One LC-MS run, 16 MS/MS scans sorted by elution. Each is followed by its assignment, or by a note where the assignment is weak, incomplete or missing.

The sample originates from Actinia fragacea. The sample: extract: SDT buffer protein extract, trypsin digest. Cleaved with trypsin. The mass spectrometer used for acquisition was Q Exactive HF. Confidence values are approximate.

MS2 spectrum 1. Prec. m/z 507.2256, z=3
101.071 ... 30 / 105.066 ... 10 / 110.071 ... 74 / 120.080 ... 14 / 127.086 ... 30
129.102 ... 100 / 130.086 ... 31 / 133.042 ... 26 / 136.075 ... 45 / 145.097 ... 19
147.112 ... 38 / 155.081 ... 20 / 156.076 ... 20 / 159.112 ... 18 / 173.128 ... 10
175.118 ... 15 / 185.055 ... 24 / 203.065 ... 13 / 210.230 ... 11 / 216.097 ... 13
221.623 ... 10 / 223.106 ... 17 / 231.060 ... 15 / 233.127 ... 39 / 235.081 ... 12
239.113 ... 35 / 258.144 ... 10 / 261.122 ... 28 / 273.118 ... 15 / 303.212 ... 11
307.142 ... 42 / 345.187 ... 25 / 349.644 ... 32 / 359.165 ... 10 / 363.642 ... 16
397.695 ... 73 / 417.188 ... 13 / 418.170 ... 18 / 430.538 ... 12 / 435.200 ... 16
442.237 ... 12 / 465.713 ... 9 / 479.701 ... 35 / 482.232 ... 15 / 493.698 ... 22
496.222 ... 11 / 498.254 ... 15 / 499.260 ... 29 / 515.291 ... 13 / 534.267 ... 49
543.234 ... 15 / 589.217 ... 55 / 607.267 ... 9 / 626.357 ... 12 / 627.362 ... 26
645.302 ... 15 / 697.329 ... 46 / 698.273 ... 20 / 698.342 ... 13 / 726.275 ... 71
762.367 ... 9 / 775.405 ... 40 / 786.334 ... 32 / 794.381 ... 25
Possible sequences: unidentified

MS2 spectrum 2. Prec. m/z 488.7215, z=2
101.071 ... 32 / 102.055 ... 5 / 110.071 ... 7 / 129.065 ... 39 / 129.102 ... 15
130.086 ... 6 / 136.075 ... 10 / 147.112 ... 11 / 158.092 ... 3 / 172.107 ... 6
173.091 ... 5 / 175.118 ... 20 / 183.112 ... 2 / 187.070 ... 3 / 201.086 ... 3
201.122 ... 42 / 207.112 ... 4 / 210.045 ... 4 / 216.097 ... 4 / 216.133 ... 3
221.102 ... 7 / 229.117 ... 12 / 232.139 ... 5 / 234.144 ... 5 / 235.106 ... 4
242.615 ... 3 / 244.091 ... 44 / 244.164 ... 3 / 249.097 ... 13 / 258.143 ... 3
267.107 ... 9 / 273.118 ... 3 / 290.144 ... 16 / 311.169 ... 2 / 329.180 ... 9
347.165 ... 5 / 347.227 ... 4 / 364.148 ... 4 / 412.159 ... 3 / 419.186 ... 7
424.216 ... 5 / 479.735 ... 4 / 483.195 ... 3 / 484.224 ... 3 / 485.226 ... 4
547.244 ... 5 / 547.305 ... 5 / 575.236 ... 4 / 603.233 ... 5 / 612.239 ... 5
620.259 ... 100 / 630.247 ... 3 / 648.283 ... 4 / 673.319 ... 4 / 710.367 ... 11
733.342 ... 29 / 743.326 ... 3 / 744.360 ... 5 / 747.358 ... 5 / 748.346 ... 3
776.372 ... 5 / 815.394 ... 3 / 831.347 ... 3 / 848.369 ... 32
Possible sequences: none found

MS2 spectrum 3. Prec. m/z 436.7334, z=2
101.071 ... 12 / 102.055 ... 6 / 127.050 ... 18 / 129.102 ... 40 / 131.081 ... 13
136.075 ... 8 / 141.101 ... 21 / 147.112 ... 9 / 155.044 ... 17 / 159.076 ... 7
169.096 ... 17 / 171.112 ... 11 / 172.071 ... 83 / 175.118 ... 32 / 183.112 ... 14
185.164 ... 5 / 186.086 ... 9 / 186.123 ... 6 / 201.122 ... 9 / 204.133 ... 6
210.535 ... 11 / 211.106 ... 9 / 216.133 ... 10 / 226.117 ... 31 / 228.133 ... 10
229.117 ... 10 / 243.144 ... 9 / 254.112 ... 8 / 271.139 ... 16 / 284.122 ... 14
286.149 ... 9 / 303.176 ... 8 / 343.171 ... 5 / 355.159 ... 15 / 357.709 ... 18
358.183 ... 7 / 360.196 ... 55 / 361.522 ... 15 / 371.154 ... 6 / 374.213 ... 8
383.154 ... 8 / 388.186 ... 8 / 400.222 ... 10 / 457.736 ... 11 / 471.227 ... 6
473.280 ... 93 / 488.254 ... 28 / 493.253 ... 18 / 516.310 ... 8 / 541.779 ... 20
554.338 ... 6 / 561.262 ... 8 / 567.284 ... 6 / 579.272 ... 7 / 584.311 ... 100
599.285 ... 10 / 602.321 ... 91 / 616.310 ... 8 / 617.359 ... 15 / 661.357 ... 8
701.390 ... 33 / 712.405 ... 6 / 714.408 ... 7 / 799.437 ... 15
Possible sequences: {"GNVEIGQR": "98%"}
From protein: Metalloendopeptidase (LOC116297204, A0A6P8I0J0)
Location: 224-231
Interpreted peaks:
imm(Q)	101.071
imm(E)	102.055
b2-NH3	155.044
IG internal	171.112
b2	172.071
y1	175.118
GQ internal	186.086
VE-CO internal	201.122
VE-H2O internal	211.106
VE internal	229.117
a3	243.144
b3-NH3	254.112
b3	271.139
y2-NH3	286.149
y2	303.176
y3-NH3	343.171
y3	360.196
b4-NH3	383.154
y4	473.280
y5-H2O	584.311
y5	602.321
y6	701.390

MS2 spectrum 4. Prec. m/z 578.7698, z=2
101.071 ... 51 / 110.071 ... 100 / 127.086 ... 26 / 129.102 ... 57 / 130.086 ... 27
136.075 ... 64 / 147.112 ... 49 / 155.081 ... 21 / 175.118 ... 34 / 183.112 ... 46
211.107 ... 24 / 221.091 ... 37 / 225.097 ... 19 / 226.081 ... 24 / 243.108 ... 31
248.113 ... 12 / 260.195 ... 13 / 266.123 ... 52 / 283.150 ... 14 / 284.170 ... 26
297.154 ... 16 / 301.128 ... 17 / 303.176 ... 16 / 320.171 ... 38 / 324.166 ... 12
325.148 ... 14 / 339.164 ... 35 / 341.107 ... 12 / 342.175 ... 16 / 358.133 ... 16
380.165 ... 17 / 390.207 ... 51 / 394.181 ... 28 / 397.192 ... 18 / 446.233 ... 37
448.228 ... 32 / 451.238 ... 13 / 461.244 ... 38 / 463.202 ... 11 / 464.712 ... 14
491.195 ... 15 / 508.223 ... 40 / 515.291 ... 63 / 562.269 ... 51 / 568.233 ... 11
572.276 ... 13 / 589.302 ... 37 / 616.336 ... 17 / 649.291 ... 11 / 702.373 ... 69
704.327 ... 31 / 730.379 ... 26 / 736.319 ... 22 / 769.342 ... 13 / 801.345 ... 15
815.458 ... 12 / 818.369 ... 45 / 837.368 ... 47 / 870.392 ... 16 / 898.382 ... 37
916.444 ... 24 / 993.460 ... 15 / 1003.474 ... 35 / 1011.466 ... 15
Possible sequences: {"YGVTSSYDHK": "98%"}
From protein: Ataxin-2 homolog isoform X1 (LOC116288778, A0A6P8H899)
Location: 197-206
Interpreted peaks:
imm(H)	110.071
y1-H2O	129.102
y1-NH3	130.086
imm(Y)	136.075
y1	147.112
b2	221.091
y2	284.170
y5^2	325.148
y5	649.291
y6	736.319
y7	837.368
y9	993.460

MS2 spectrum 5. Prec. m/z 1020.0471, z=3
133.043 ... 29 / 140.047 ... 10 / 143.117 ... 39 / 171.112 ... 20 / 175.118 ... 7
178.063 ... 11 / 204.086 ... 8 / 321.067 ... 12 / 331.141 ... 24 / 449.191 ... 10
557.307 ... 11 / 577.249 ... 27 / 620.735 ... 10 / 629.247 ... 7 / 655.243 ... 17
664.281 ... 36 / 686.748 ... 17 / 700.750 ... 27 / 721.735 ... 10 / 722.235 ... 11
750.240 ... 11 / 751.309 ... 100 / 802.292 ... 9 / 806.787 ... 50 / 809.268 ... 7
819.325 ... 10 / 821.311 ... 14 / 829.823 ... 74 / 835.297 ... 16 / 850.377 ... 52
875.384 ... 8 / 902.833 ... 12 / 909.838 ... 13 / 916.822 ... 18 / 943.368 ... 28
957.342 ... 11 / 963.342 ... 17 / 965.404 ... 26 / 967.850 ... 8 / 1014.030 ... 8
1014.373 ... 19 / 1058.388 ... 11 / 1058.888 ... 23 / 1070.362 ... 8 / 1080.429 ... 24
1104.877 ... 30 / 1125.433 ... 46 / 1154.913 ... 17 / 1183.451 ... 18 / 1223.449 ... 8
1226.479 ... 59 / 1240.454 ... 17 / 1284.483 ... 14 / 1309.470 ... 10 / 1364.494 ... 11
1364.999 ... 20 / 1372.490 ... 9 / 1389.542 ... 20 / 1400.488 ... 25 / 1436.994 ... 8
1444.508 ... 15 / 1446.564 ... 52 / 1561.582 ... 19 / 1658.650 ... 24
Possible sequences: unassigned

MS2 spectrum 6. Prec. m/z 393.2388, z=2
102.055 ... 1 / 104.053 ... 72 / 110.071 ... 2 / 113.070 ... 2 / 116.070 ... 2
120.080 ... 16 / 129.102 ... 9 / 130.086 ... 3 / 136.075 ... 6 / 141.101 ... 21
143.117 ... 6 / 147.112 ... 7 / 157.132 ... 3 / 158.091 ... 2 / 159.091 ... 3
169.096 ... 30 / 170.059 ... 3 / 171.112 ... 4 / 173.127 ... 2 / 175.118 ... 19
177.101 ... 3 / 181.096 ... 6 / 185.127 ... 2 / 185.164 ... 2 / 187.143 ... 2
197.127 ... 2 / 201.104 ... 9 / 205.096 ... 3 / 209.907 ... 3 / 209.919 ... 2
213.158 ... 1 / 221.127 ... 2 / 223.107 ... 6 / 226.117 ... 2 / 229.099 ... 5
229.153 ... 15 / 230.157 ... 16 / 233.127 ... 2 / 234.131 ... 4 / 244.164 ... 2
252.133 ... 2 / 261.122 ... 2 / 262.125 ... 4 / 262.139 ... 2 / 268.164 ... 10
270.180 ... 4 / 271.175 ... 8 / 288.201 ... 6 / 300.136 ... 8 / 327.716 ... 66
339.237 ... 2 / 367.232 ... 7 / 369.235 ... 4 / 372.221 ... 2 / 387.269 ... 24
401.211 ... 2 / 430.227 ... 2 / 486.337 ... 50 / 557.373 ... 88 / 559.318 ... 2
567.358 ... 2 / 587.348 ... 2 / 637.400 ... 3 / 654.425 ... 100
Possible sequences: {"PMAVIVR": "60%", "something unlisted": "40%"}
Interpreted peaks:
imm(M)	104.053
y1-NH3	158.091
y1	175.118
a2	201.104
b2	229.099
b3	300.136
y3	387.269
y4	486.337
y5	557.373

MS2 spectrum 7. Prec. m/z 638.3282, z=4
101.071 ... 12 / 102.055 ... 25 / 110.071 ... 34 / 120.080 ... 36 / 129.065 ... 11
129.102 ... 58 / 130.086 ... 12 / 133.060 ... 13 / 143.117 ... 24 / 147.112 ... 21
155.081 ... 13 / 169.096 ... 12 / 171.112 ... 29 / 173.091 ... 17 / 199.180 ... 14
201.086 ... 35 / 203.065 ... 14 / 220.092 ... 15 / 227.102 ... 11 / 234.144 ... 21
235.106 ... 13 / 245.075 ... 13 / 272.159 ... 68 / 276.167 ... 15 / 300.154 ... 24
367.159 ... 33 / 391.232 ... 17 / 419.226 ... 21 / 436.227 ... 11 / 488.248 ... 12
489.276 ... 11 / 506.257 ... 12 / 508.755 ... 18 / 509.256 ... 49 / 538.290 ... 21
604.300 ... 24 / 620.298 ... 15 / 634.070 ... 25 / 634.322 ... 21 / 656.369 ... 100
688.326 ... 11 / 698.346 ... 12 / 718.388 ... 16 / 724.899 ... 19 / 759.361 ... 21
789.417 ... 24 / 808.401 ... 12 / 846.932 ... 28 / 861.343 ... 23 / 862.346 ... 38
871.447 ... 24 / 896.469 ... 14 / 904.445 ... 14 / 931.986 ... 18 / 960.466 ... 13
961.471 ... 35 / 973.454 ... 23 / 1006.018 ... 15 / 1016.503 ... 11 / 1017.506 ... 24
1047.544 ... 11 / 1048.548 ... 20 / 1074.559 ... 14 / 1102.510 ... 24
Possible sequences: no peptide assigned

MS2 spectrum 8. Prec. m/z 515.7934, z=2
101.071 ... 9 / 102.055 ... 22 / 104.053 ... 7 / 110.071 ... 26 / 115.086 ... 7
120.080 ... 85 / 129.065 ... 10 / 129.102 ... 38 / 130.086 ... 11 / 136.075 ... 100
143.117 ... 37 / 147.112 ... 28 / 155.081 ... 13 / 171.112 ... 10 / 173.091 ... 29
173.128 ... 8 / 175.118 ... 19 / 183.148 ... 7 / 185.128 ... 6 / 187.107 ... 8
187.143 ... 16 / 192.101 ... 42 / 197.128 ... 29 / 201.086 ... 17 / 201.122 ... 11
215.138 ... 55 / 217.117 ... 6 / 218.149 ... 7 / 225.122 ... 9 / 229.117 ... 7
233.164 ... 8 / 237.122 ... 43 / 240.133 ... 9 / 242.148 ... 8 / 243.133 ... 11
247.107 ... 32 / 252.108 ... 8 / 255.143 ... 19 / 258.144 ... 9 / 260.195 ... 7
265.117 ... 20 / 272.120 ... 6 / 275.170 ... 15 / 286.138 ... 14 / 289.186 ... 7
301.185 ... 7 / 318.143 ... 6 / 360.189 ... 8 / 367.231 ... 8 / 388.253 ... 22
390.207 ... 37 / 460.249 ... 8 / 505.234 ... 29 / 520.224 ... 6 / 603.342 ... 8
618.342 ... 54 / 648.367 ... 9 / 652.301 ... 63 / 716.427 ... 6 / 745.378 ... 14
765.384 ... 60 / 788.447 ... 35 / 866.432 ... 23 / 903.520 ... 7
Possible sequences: {"EIGITELGAK": "98%"}
From protein: LOW QUALITY PROTEIN: dynein heavy chain 8, axonemal-like (LOC116303772, A0A6P8ISM8)
Location: 852-861
Interpreted peaks:
a1	102.055
y1-H2O	129.102
y1-NH3	130.086
y1	147.112
y2-NH3	201.122
a2	215.138
y2	218.149
b2-H2O	225.122
LGA internal	242.148
b2	243.133
y3-NH3	258.144
y3	275.170
y4	388.253
y6	618.342
y8	788.447

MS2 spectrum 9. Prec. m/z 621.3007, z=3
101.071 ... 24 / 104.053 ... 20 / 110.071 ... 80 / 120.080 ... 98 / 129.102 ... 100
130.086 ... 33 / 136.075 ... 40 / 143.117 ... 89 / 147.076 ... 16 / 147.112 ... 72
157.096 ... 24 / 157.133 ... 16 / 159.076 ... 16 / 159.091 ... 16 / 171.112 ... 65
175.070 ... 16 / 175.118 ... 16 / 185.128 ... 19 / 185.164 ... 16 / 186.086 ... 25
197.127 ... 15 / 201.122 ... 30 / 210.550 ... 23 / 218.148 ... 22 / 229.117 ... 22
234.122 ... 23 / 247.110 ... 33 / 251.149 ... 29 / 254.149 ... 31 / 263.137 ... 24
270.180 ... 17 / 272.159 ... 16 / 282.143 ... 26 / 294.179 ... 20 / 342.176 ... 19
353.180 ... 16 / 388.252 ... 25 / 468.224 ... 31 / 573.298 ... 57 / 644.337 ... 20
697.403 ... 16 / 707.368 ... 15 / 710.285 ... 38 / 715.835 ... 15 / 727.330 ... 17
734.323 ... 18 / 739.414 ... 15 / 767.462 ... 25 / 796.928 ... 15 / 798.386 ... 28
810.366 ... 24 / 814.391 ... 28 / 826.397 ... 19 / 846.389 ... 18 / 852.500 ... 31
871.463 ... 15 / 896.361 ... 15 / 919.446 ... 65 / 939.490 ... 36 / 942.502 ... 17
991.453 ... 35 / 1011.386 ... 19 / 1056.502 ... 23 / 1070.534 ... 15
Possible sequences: none found

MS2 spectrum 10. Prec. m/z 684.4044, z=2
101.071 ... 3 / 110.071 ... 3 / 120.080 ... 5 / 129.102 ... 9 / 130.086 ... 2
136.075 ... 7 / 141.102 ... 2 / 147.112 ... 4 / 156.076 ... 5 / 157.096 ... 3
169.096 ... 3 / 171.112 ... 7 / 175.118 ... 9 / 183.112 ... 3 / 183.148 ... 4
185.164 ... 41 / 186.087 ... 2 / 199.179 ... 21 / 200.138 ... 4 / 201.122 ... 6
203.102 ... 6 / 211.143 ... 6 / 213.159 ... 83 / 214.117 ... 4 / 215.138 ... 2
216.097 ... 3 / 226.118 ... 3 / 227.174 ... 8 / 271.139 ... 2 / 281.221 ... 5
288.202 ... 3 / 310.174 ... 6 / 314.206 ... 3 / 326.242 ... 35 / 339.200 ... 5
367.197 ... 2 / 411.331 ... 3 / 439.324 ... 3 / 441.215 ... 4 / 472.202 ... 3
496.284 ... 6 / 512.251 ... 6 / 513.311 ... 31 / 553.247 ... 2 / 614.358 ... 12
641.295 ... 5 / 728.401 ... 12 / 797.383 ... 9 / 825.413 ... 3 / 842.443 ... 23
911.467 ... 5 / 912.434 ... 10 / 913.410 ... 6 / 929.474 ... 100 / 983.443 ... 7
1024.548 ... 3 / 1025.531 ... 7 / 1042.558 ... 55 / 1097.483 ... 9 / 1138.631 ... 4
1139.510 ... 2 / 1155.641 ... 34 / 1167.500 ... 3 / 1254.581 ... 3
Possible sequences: no reliable match

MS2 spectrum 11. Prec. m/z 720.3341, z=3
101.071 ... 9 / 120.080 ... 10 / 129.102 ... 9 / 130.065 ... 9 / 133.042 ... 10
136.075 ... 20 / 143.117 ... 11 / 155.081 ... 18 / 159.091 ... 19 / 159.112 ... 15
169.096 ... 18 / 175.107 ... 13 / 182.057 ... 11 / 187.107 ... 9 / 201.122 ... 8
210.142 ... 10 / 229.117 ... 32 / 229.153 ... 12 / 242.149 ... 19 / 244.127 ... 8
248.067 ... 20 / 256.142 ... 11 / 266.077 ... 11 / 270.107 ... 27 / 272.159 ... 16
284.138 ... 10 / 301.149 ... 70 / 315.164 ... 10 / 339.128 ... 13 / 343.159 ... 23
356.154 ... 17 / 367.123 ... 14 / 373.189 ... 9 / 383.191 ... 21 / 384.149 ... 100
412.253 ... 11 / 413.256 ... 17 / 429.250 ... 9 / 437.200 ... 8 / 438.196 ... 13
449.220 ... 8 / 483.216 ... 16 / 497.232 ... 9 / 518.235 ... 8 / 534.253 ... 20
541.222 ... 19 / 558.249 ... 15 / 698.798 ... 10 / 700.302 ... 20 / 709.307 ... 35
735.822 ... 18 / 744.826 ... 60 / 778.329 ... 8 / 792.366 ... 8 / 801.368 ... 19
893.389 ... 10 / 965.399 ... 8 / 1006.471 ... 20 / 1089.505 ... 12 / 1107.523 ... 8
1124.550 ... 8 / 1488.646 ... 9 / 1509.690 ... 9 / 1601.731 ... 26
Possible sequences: unknown

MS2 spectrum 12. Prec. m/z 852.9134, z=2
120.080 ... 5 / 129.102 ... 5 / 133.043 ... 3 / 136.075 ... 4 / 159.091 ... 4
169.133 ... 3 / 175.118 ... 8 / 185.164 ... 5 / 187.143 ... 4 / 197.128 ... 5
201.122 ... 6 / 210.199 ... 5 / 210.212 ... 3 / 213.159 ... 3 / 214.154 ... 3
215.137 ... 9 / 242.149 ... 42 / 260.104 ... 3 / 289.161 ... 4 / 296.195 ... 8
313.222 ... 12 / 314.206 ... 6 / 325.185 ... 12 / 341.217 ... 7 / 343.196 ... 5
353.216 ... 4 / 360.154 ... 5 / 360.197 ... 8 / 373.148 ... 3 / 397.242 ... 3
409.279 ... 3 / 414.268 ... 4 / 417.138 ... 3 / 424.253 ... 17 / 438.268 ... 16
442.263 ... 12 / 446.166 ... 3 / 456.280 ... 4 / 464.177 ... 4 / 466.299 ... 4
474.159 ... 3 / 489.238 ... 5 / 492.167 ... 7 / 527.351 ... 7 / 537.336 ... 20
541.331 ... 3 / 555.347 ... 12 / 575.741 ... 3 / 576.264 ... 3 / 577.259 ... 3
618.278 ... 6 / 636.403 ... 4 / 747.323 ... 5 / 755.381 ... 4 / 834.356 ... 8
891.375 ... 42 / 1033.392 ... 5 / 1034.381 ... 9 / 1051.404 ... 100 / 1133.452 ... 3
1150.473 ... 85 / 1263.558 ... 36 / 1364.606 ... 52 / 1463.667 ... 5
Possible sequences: no confident match

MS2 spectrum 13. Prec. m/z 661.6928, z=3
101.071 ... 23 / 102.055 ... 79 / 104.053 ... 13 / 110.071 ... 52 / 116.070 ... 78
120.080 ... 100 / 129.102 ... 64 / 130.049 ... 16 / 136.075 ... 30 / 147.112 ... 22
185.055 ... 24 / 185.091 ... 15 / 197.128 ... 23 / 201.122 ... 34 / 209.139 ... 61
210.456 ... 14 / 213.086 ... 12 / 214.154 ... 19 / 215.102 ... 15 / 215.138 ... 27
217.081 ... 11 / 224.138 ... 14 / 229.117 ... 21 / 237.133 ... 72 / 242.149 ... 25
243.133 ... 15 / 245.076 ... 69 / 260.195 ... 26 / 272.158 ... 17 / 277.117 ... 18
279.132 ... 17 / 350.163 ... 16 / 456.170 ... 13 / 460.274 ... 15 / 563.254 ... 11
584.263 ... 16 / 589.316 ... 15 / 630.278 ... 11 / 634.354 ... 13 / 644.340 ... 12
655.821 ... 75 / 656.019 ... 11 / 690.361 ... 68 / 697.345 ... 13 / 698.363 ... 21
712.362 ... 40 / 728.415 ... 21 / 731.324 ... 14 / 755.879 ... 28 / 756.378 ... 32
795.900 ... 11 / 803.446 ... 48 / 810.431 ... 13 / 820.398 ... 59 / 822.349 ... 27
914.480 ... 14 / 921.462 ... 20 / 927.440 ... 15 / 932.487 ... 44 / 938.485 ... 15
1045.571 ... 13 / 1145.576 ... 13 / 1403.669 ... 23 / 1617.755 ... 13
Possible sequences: {"QLIKPDDQLELTEAELK": "99%"}
From protein: Dynein intermediate chain 2, ciliary-like (LOC116287389, A0A6P8HB73)
Location: 58-74
Interpreted peaks:
a1	101.071
imm(E)	102.055
y1-H2O	129.102
y1	147.112
a2	214.154
b2-H2O	224.138
b2	242.149
y2	260.195
PDDQ internal	456.170
y4	460.274
y5	589.316
precursor-NH3^3	656.019
y6	690.361
y7	803.446
b7	810.431
y8-H2O	914.480
b8-NH3	921.462
y8	932.487
b8	938.485
y9	1045.571
y12	1403.669

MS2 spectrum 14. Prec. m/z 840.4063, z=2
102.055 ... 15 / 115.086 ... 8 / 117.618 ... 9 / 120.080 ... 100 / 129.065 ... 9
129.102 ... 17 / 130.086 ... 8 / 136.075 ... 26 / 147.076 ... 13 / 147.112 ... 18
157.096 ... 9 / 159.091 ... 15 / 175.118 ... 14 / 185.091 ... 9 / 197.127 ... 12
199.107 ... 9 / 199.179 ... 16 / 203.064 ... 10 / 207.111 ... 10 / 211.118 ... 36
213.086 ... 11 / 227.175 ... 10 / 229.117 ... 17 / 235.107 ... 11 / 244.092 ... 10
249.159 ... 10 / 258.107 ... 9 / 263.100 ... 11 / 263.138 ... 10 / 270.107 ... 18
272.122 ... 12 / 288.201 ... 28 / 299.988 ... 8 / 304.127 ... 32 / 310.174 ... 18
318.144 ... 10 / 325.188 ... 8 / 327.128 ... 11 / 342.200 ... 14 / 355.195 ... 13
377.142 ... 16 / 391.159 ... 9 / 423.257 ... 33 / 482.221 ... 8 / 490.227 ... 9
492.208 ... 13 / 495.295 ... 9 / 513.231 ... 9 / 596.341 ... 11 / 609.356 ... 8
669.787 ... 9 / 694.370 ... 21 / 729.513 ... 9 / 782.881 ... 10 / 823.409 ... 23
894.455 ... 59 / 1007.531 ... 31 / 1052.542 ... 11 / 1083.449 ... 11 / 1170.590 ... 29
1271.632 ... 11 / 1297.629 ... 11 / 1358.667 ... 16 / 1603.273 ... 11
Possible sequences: {"SSFSTYLAEGDVLYK": "90%"}
From protein: Outer dynein arm-docking complex subunit 4 (LOC116293695, A0A6P8HWR0)
Location: 22-36
Interpreted peaks:
imm(E)	102.055
imm(F)	120.080
y1-H2O	129.102
y1-NH3	130.086
imm(Y)	136.075
a2	147.076
y1	147.112
SF-CO internal	207.111
SF internal	235.107
AEG internal	258.107
GDV internal	272.122
b3-H2O	304.127
y2	310.174
b4-H2O	391.159
y3	423.257
b5-H2O	492.208
y6	694.370
y7	823.409
y8	894.455
y9	1007.531
y10	1170.590
y11	1271.632
y12	1358.667

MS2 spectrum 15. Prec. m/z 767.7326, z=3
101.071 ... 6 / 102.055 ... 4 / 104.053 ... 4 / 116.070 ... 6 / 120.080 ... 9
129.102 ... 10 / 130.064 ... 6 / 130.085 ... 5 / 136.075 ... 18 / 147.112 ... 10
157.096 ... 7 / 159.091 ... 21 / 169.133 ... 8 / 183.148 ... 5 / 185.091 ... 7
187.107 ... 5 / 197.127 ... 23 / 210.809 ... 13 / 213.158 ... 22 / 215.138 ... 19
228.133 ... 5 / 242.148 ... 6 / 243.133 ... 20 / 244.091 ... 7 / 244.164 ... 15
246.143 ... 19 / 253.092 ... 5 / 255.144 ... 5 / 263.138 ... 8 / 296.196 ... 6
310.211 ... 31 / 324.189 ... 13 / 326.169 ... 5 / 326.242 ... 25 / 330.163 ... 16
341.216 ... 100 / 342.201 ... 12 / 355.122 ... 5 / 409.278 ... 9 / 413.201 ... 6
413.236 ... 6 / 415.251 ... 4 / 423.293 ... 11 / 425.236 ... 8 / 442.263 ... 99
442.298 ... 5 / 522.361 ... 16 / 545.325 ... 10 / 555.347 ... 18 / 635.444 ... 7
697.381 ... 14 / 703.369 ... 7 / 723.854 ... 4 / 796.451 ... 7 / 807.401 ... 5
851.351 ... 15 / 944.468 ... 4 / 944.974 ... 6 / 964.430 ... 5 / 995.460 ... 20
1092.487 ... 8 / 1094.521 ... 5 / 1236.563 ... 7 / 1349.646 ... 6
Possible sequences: no peptide assigned

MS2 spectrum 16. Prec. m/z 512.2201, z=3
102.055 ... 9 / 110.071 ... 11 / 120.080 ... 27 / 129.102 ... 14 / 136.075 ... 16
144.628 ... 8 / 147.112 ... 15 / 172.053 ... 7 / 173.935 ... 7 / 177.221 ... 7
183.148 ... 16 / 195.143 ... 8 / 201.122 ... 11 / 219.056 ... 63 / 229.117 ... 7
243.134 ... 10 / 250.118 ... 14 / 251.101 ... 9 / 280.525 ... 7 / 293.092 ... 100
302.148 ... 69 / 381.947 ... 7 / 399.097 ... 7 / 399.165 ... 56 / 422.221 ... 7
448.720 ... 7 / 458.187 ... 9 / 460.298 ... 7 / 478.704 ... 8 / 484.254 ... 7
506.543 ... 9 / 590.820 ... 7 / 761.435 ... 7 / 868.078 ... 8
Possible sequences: unknown